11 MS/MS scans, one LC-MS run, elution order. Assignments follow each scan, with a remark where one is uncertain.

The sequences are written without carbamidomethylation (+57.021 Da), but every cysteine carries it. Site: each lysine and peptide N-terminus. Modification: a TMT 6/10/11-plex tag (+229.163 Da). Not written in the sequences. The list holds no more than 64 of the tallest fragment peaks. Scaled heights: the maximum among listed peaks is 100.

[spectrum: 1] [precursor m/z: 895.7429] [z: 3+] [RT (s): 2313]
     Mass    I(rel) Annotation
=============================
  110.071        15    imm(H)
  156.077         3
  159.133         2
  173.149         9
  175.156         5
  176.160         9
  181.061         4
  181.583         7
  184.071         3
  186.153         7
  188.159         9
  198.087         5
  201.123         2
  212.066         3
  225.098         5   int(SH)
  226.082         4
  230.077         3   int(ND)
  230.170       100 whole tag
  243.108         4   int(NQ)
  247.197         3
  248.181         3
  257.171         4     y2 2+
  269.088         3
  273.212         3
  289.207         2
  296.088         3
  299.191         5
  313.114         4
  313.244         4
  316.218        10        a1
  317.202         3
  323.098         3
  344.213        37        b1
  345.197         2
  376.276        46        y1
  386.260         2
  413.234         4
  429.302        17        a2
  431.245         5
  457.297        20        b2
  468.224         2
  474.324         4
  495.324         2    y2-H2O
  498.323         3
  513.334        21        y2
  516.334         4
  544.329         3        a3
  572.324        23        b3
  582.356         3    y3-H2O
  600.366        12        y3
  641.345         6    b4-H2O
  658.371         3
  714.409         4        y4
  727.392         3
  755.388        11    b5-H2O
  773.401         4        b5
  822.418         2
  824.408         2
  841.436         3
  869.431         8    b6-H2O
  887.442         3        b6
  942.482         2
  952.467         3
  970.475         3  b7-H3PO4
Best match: NIDSNNT[+79.9663]M[+15.9949]NDLGNNQNSHK with an M+1 precursor
Chance of being right: 70%
Lower-ranked matches: NIDS[+79.9663]NNTM[+15.9949]NDLGNNQNSHK with an M+1 precursor, probability 25%
Too few site-determining ions to place the modification firmly.
Organism: Plasmodium falciparum

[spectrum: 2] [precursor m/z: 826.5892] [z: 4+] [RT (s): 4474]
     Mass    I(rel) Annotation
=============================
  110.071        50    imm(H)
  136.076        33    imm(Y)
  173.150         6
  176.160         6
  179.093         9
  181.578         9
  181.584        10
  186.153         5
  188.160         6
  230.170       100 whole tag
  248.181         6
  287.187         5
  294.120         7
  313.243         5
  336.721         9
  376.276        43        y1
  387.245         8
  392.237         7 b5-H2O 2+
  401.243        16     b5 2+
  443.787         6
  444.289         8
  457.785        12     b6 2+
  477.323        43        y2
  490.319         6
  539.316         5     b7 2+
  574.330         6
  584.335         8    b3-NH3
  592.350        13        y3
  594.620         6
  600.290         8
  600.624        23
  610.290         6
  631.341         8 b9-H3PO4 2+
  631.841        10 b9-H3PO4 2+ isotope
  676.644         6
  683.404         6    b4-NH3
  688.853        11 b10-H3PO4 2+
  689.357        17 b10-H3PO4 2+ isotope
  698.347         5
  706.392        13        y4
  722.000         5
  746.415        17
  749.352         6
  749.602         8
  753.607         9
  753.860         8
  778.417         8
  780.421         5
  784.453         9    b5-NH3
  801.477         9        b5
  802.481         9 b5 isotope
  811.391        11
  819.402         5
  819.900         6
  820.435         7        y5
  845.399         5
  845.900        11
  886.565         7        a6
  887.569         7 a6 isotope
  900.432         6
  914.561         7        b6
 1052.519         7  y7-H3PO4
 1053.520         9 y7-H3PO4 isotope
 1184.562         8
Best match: RQSVTIYS[+79.9663]DDEDS[+79.9663]HMS[+79.9663]YNNDTK
Chance of being right: 90%
Lower-ranked matches: RQSVTIYS[+79.9663]DDEDS[+79.9663]HMSY[+79.9663]NNDTK, probability 5%
Too few site-determining ions to place the modification firmly.
Elemental formula: C122[13C]8H204N33[15N]2O57P3S | Calculated monoisotopic mass: 3302.3283 Da | Intensity explained: 62% | Organism: Plasmodium falciparum

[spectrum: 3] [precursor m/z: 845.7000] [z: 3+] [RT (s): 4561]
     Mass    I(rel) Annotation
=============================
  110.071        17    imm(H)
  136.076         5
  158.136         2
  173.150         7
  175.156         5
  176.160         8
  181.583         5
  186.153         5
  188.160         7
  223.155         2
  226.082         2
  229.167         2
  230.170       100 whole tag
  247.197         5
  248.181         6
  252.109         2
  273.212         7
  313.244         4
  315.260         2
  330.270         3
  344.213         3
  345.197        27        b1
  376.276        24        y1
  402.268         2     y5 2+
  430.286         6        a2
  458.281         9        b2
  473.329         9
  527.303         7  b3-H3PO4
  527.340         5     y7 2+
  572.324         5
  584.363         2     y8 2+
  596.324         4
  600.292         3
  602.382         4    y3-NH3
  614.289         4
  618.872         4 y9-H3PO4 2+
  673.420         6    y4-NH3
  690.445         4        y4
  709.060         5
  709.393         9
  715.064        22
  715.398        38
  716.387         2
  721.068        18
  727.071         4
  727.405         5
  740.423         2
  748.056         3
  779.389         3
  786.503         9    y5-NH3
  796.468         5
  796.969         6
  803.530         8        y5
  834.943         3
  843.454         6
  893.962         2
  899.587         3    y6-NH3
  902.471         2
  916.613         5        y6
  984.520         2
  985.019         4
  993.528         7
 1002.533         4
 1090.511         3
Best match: DLS[+79.9663]S[+79.9663]S[+79.9663]NQS[+79.9663]NHIIASRK
Chance of being right: 98%
Elemental formula: C87[13C]8H165N27[15N]2O43P4 | Calculated monoisotopic mass: 2534.0776 Da | Intensity explained: 48% | Organism: Plasmodium falciparum

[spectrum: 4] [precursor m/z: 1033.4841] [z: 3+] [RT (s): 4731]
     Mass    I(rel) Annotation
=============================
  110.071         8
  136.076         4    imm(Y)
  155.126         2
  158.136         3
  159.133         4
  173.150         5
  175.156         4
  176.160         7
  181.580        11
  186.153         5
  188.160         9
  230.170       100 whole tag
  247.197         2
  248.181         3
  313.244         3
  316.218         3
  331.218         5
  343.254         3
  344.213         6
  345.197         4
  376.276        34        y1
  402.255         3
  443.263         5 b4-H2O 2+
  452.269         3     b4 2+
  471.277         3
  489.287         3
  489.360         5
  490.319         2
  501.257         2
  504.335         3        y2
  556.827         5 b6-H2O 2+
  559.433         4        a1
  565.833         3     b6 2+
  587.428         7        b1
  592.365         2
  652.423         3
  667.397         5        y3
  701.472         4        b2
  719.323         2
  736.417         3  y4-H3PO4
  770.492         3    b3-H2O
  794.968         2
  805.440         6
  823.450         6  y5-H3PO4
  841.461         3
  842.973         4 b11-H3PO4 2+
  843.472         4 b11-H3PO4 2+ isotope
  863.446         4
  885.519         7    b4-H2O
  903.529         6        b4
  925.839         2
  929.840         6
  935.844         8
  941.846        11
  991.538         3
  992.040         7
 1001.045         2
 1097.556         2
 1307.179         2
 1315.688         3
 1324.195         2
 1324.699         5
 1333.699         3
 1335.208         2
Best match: KNSDINVTT[+79.9663]RDLS[+79.9663]DSS[+79.9663]YQK
Chance of being right: 30%
Lower-ranked matches: KNSDINVT[+79.9663]TRDLS[+79.9663]DSS[+79.9663]YQK, probability 25%; KNS[+79.9663]DINVTTRDLS[+79.9663]DSS[+79.9663]YQK, probability 15%; KNSDINVTT[+79.9663]RDLS[+79.9663]DS[+79.9663]SYQK, probability 5%; none of these, probability 25%
Too few site-determining ions to place the modification firmly.

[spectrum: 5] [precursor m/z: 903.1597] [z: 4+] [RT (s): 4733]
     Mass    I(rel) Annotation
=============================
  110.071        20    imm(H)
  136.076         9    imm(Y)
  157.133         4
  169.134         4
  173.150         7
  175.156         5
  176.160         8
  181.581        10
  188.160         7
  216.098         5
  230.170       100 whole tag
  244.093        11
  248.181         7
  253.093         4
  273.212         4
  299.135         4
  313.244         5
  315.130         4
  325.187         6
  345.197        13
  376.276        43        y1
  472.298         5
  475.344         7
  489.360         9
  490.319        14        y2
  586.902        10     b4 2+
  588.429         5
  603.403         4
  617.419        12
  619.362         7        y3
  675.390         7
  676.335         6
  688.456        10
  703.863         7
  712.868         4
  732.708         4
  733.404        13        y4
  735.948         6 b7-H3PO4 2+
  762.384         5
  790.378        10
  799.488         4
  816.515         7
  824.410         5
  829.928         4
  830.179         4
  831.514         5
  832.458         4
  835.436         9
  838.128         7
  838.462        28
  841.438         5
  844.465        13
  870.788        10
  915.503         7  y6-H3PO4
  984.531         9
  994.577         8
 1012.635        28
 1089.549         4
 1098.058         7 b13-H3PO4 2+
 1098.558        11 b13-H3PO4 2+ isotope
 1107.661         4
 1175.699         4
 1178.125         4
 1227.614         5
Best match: KIKDS[+79.9663]NDEDDSYDHS[+79.9663]S[+79.9663]INENK
Chance of being right: 55%
Lower-ranked matches: KIKDSNDEDDS[+79.9663]YDHS[+79.9663]S[+79.9663]INENK, probability 10%; KIKDS[+79.9663]NDEDDS[+79.9663]YDHS[+79.9663]SINENK, probability 5%; none of these, probability 30%
Too few site-determining ions to place the modification firmly.

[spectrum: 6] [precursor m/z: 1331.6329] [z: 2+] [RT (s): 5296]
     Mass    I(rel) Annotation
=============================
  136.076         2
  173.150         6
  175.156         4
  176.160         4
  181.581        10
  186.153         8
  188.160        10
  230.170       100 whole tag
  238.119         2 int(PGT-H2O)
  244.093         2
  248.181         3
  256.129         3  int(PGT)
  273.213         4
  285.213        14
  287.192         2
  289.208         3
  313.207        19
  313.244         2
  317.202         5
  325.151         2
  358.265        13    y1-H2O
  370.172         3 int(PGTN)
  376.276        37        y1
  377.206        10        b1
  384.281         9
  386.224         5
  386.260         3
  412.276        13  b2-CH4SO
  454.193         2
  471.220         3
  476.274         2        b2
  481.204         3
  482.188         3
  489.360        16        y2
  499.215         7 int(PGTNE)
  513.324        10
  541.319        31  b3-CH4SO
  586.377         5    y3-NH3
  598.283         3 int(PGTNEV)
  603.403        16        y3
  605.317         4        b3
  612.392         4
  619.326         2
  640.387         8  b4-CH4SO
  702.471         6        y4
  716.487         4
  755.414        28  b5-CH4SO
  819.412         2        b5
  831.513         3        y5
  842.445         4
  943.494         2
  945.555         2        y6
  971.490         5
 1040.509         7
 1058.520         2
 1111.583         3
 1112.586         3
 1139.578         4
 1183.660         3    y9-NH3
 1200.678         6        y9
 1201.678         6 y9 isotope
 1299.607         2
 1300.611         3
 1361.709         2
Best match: M[+15.9949]VEVDS[+79.9663]ESVCPGTNEVNLK with an M+1 precursor
Chance of being right: 50%
Lower-ranked matches: M[+15.9949]VEVDSES[+79.9663]VCPGTNEVNLK with an M+1 precursor, probability 50%
Too few site-determining ions to place the modification firmly.
Organism: Plasmodium falciparum

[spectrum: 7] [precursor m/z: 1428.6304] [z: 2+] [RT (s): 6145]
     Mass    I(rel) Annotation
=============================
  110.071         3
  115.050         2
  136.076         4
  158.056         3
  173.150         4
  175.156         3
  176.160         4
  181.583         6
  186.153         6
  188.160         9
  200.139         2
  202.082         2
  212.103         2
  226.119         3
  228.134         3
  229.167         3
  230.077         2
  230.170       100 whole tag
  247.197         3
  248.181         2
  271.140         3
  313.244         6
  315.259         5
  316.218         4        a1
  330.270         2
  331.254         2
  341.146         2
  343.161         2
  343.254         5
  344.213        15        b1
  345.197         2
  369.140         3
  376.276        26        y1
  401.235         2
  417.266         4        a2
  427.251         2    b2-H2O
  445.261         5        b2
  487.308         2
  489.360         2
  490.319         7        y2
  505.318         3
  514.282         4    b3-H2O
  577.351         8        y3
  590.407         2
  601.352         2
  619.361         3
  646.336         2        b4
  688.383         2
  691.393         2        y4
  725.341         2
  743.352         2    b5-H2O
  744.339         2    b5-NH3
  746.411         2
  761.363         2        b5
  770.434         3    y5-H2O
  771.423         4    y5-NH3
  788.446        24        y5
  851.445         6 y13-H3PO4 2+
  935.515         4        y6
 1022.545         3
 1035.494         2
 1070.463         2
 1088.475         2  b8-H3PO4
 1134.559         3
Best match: NTSNDS[+79.9663]EQ[+0.9840]INNNLS[+79.9663]FPNSNK
Chance of being right: 45%
Lower-ranked matches: NTSNDS[+79.9663]EQINN[+0.9840]NLS[+79.9663]FPNSNK, probability 15%; NTSNDS[+79.9663]EQIN[+0.9840]NNLS[+79.9663]FPNSNK, probability 10%; NTSNDS[+79.9663]EQINNN[+0.9840]LS[+79.9663]FPNSNK, probability 10%; none of these, probability 20%

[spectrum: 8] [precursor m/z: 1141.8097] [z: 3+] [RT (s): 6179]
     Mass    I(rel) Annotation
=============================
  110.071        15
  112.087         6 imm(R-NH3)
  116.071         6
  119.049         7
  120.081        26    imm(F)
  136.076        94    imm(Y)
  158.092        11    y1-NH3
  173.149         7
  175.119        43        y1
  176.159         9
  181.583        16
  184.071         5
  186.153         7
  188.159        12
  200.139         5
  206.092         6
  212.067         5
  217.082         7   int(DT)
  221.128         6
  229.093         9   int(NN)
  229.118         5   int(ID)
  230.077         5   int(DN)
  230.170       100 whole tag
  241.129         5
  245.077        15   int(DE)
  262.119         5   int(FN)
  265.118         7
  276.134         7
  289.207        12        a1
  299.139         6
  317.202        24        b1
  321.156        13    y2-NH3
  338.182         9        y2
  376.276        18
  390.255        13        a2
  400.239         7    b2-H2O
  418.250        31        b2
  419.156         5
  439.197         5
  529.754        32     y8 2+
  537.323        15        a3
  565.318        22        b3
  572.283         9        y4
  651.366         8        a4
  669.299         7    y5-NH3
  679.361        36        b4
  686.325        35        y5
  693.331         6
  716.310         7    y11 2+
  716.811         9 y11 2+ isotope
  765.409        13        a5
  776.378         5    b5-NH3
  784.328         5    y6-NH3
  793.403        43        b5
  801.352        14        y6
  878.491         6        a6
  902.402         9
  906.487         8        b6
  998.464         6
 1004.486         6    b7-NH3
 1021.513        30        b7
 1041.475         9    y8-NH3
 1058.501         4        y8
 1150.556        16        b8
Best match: STFNNIDEYYYS[+79.9663]ADEEDTRDNSFYR
Chance of being right: 40%
Lower-ranked matches: STFNNIDEYY[+79.9663]YSADEEDTRDNSFYR, probability 20%; STFNNIDEY[+79.9663]YYSADEEDTRDNSFYR, probability 20%; STFNNIDEYYY[+79.9663]SADEEDTRDNSFYR, probability 15%
Too few site-determining ions to place the modification firmly.
Organism: Plasmodium falciparum

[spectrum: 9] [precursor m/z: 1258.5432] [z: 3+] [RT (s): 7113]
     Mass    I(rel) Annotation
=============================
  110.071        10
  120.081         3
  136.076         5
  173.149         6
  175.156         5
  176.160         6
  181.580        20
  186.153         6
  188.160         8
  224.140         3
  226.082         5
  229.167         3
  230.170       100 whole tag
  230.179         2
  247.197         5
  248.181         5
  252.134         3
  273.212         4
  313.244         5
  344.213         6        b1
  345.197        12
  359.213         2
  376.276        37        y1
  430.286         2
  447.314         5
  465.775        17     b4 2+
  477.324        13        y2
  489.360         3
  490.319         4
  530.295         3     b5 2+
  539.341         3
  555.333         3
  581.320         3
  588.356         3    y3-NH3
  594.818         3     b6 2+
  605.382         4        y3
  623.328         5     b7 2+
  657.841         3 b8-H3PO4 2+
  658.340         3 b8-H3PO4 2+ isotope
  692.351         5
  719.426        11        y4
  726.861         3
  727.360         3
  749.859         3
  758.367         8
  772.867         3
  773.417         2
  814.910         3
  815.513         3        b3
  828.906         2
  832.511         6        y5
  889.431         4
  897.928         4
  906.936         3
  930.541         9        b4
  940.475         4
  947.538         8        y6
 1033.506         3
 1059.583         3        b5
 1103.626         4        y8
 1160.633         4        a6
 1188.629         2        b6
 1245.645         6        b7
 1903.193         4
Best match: NKNDEEGS[+79.9663]S[+79.9663]CLS[+79.9663]S[+79.9663]LQNEGVDINQTK
Chance of being right: 95%
Elemental formula: C133[13C]12H244N37[15N]3O66P4S | Calculated monoisotopic mass: 3772.5951 Da | Intensity explained: 57% | Organism: Plasmodium falciparum

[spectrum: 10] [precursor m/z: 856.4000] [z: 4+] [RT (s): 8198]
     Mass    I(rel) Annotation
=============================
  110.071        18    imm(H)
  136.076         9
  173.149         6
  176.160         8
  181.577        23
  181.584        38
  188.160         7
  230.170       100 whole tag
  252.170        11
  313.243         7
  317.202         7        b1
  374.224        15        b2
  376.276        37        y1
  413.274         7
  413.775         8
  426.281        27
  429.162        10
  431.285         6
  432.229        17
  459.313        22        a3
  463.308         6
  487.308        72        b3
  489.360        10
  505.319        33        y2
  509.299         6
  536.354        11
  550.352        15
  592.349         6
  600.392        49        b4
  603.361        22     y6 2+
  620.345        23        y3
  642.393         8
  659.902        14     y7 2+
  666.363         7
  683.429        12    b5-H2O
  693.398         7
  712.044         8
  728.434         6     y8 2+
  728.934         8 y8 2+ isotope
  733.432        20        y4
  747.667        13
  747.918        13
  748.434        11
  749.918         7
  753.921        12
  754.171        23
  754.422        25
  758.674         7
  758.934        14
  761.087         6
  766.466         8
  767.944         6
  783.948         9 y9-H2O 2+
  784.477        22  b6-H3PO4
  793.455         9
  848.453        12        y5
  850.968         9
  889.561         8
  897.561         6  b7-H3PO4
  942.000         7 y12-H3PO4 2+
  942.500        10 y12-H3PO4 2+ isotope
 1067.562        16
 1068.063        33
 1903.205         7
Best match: SGILTT[+79.9663]LS[+79.9663]S[+79.9663]LS[+79.9663]NDEHIKDIDEK
Chance of being right: 60%
Lower-ranked matches: SGILT[+79.9663]TLS[+79.9663]S[+79.9663]LS[+79.9663]NDEHIKDIDEK, probability 40%
Too few site-determining ions to place the modification firmly.
Organism: Plasmodium falciparum

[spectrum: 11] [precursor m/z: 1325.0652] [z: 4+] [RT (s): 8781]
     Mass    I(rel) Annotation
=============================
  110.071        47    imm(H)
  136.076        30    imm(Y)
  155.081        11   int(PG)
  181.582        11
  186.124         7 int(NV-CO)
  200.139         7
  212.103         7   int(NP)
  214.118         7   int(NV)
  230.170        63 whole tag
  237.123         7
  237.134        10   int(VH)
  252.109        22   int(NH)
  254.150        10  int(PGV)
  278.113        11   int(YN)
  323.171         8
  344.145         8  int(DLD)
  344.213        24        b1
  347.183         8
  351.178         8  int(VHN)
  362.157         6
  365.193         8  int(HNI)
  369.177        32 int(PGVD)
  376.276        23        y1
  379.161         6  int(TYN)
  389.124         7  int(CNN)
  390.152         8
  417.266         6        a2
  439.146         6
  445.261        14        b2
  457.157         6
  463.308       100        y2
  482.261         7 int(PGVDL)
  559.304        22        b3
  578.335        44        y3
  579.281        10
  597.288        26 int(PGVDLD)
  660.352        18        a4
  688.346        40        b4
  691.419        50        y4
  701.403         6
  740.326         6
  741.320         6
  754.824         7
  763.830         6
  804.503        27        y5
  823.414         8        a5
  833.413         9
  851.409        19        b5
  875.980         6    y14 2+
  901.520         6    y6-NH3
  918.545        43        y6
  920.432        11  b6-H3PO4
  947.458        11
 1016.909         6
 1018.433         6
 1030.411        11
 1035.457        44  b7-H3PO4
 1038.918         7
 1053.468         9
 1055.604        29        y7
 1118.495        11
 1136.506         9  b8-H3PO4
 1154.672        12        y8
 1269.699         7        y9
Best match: NTNEYS[+79.9663]DTS[+79.9663]S[+79.9663]NHYCNNIEEDTYNVVNPGVDLDVHNIIDSK
Chance of being right: 10%
Lower-ranked matches: NTNEYSDT[+79.9663]S[+79.9663]S[+79.9663]NHYCNNIEEDTYNVVNPGVDLDVHNIIDSK, probability 5%; NTNEYSDTS[+79.9663]S[+79.9663]NHYCNNIEEDT[+79.9663]YNVVNPGVDLDVHNIIDSK, probability 5%; NTNEYS[+79.9663]DTS[+79.9663]SNHYCNNIEEDT[+79.9663]YNVVNPGVDLDVHNIIDSK, probability 5%; none of these, probability 75%
Too few site-determining ions to place the modification firmly.

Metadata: Taxon: Plasmodium falciparum 3D7. The sample: strain: 3D7 DiCre PP7-HA:loxP; material: schizonts (saponin-lysed parasite pellet); medium: RPMI 1640 with Albumax II in human erythrocytes; extract: SMOAC phosphopeptide enrichment, basic reversed-phase fractionation; tmt channels: vehicle (DMSO) vs rapamycin-induced PP7 disruption, 5 each; fraction: fraction 4. The protease used was trypsin. Note that the data were acquired on Orbitrap Eclipse with HCD fragmentation.